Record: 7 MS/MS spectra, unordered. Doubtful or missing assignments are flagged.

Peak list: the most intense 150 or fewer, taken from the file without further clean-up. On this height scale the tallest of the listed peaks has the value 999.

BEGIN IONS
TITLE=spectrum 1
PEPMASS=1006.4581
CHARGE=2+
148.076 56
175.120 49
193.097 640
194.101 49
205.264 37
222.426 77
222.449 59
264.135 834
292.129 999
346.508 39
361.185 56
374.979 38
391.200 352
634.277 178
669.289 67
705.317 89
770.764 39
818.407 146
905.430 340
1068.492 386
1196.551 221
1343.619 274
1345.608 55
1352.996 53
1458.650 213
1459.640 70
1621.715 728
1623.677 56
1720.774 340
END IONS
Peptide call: [+57.0215]-YAVYDFQYSLASGEGER (prob. 0.70)
What each peak is: y(1)+ = 175.120 | a(1)+ = 193.097 | a(1)+ isotope = 194.101 | a(2)+ = 264.135 | b(2)+ = 292.129 | y(3)+ = 361.185 | b(3)+ = 391.200 | y(6)+ = 634.277 | b(5)+ = 669.289 | y(7)+ = 705.317 | y(8)+ = 818.407 | y(9)+ = 905.430 | y(10)+ = 1068.492 | y(11)+ = 1196.551 | y(12)+ = 1343.619 | y(13)+ = 1458.650 | y(14)+ = 1621.715 | y(15)+ = 1720.774

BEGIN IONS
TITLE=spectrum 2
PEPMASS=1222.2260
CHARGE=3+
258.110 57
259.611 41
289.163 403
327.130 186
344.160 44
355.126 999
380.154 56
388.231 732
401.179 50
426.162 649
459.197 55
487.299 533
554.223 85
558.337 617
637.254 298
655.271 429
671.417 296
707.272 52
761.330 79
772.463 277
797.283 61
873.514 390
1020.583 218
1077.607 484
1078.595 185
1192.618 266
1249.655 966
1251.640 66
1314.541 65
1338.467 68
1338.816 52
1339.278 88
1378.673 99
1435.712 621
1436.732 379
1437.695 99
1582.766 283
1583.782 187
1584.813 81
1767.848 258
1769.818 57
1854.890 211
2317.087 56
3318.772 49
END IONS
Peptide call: ANGEAQTC[+57.0215]GPYTVTSSWSGQFGEGN[+0.9840]GFTTLAVVNR (prob. 0.90)
Intensity explained: 81%
Bonds covered: 16 of 34
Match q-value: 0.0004
Source protein: Small secreted protein (BJF96_g6691, A0A2J8D9Z8)
Taxon: Verticillium dahliae
Order taken from the database: A1-W17, G19-Q20, N34-R35
What each peak is: internal-GEA = 258.110 | y(2)+ = 289.163 | b(4)-NH3+ = 355.126 | y(3)+ = 388.231 | b(5)-NH3+ = 426.162 | internal-WSGQ = 459.197 | y(4)+ = 487.299 | b(6)-NH3+ = 554.223 | y(5)+ = 558.337 | b(7)-NH3+ = 655.271 | y(6)+ = 671.417 | y(7)+ = 772.463 | y(8)+ = 873.514 | y(9)+ = 1020.583 | y(10)+ = 1077.607 | y(11)+ = 1192.618 | y(12)+ = 1249.655 | y(13)+ = 1378.673 | y(14)+ = 1435.712 | y(15)+ = 1582.766 | y(15)+ isotope = 1583.782 | y(17)+ = 1767.848 | y(18)+ = 1854.890

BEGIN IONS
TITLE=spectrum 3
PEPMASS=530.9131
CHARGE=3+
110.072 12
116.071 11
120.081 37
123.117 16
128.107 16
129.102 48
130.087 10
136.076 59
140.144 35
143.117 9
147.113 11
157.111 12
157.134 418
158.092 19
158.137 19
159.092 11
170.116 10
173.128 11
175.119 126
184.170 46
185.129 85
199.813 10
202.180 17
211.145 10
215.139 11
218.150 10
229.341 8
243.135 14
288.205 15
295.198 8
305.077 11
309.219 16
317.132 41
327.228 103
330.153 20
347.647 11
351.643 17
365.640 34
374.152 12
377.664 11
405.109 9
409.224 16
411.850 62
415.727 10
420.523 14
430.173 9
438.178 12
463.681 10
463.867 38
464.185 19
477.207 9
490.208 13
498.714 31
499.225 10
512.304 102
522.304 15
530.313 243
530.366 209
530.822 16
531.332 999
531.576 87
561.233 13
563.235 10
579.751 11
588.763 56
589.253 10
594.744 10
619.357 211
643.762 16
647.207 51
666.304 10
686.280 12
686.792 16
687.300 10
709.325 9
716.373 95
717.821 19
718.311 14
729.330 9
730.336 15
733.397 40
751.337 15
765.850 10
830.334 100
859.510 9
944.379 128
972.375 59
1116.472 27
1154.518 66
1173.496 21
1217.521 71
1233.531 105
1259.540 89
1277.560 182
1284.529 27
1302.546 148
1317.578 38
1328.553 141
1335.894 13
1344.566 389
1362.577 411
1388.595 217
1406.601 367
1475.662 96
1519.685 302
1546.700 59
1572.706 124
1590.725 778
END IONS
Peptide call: no peptide assigned

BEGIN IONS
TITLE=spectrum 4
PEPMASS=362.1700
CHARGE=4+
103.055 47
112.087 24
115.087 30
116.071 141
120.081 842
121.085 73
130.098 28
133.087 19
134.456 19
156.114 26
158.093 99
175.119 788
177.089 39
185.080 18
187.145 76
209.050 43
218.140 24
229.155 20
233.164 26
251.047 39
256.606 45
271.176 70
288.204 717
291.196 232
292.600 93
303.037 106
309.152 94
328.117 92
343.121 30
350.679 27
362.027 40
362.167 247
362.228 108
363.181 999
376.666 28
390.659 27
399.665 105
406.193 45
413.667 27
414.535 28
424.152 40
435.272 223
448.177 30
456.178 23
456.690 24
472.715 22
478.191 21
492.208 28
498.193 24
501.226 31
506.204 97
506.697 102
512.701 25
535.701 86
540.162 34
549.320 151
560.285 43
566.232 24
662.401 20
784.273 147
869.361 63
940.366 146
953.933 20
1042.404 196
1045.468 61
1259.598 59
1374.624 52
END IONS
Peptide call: ADTLTDEINFLR, carrying a calcium ion in place of two protons (+37.947 Da) at an undetermined site (prob. 0.90)
What each peak is: Imm-R-NH3 = 112.087 | Imm-F = 120.081 | Imm-F isotope = 121.085 | y(1)-NH3+ = 158.093 | y(1)+ = 175.119 | y(3)++ = 218.140 | y(2)-NH3+ = 271.176 | y(2)+ = 288.204 | y(3)+ = 435.272 | y(7)++ = 472.715 | y(4)+ = 549.320 | y(5)+ = 662.401 | b(7)+ = 784.273 | y(8)+ = 1045.468 | y(10)+ = 1259.598 | y(11)+ = 1374.624

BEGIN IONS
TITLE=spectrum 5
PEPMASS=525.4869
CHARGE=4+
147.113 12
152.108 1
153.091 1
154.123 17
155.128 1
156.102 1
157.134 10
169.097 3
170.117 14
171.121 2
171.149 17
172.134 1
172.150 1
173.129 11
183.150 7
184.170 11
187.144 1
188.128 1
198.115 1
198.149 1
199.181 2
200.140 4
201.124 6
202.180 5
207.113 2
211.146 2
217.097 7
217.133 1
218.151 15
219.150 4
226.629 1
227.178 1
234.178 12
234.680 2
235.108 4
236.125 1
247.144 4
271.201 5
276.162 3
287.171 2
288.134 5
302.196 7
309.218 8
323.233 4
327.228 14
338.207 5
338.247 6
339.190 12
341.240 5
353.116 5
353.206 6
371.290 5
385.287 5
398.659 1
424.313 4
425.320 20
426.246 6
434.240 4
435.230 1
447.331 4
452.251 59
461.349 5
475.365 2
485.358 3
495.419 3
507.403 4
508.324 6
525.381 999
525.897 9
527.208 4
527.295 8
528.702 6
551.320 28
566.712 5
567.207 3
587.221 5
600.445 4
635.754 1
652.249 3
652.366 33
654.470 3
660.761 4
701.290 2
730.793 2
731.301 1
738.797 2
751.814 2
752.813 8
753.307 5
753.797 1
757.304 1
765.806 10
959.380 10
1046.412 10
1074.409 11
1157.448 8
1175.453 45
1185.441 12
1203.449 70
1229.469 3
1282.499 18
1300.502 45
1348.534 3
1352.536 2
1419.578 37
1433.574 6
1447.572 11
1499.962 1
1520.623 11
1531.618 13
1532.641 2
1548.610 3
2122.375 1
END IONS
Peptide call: APILAC[+57.0215]C[+57.0215]YSEPFTVFSAK with a calcium ion in place of two protons (+37.947 Da) (unlocalised) (prob. 0.40)
What each peak is: y(1)+ = 147.113 | b(2)+ = 169.097 | y(2)-H2O+ = 200.140 | y(2)-NH3+ = 201.124 | y(2)+ = 218.151 | y(4)++ = 226.629 | y(5)++ = 276.162 | y(3)-H2O+ = 287.171 | y(4)-H2O+ = 434.240 | y(4)+ = 452.251 | y(5)+ = 551.320 | y(6)+ = 652.366 | a(10)+ = 1175.453 | b(10)-H2O+ = 1185.441 | b(10)+ = 1203.449 | b(11)-H2O+ = 1282.499 | b(11)+ = 1300.502 | a(12)+ = 1419.578 | b(12)+ = 1447.572 | a(13)+ = 1520.623 | b(13)+ = 1548.610

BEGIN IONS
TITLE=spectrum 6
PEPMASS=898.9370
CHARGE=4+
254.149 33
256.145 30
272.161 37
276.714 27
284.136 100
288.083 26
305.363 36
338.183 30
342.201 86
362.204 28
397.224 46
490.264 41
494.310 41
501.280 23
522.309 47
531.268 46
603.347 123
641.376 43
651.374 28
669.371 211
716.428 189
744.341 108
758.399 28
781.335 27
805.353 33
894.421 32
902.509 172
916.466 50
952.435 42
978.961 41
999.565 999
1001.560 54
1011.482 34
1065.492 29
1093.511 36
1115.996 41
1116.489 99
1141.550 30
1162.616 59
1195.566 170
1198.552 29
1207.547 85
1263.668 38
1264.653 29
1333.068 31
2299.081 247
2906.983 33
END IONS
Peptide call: LASLHFPEDANVNDILDQAEVTYPWLLQSGAK plus a calcium ion in place of two protons (+37.947 Da), site not determined (prob. 0.90)
What each peak is: b(3)-H2O+ = 254.149 | b(3)+ = 272.161 | internal-SLH = 338.183 | internal-ILD = 342.201 | y(4)+ = 362.204 | internal-PWL = 397.224 | y(5)+ = 490.264 | a(5)+ = 494.310 | b(5)+ = 522.309 | y(6)+ = 603.347 | a(6)+ = 641.376 | b(6)-H2O+ = 651.374 | b(6)+ = 669.371 | y(7)+ = 716.428 | b(14)++ = 781.335 | b(16)++ = 894.421 | y(8)+ = 902.509 | y(9)+ = 999.565 | b(20)++ = 1115.996 | b(20)++ isotope = 1116.489 | y(20)-NH3++ = 1141.550 | y(10)+ = 1162.616 | b(11)+ = 1195.566 | b(22)-NH3++ = 1207.547 | y(11)+ = 1263.668 | y(20)+ = 2299.081

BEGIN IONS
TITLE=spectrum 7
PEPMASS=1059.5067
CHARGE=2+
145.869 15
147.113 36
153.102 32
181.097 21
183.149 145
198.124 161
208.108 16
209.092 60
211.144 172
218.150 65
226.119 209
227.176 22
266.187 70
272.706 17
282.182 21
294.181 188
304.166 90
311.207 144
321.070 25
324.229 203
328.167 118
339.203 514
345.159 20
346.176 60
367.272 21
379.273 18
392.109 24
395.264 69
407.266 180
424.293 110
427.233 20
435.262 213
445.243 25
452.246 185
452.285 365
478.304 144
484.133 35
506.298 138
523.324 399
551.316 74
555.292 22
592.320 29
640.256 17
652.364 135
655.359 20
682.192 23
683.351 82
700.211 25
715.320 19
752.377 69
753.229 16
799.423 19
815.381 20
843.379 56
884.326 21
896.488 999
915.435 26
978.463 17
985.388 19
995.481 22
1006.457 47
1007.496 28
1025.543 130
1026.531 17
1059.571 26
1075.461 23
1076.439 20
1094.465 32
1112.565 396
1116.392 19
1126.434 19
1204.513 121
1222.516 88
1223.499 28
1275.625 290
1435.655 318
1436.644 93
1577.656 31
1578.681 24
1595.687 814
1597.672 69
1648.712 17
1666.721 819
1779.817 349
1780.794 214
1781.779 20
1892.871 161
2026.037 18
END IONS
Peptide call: [+57.0215]-APILAC[+57.0215]C[+57.0215]YSEPFTVFSAK (prob. 0.75)
What each peak is: y(1)+ = 147.113 | internal-PI-CO = 183.149 | a(2)+ = 198.124 | b(2)-H2O+ = 208.108 | internal-PI = 211.144 | y(2)+ = 218.150 | b(2)+ = 226.119 | internal-IL = 227.176 | a(3)+ = 311.207 | internal-C[+57.0215]C[+57.0215] = 321.070 | internal-PIL = 324.229 | internal-PFT-H2O = 328.167 | b(3)+ = 339.203 | internal-LAC[+57.0215] = 345.159 | internal-PFT = 346.176 | internal-PILA = 395.264 | a(4)+ = 424.293 | internal-PFTV = 445.243 | y(4)+ = 452.246 | b(4)+ = 452.285 | internal-C[+57.0215]C[+57.0215]Y = 484.133 | b(5)+ = 523.324 | y(5)+ = 551.316 | internal-PILAC[+57.0215] = 555.292 | y(6)+ = 652.364 | a(6)+ = 655.359 | b(6)+ = 683.351 | y(7)+ = 799.423 | b(7)+ = 843.379 | y(8)+ = 896.488 | y(17)++ = 995.481 | b(8)+ = 1006.457 | y(9)+ = 1025.543 | b(9)-H2O+ = 1075.461 | y(10)+ = 1112.565 | b(10)-H2O+ = 1204.513 | b(10)+ = 1222.516 | y(11)+ = 1275.625 | y(12)+ = 1435.655 | y(13)-H2O+ = 1577.656 | y(13)-NH3+ = 1578.681 | y(13)+ = 1595.687 | y(14)-H2O+ = 1648.712 | y(14)+ = 1666.721 | y(15)+ = 1779.817 | y(16)+ = 1892.871

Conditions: Sample: Verticillium dahliae JR2. The protein sample was treated with trypsin for digestion. What were the spectra measured on? Q Exactive HF. Processing: isotope clusters collapsed and converted to charge 1; other peaks left as measured.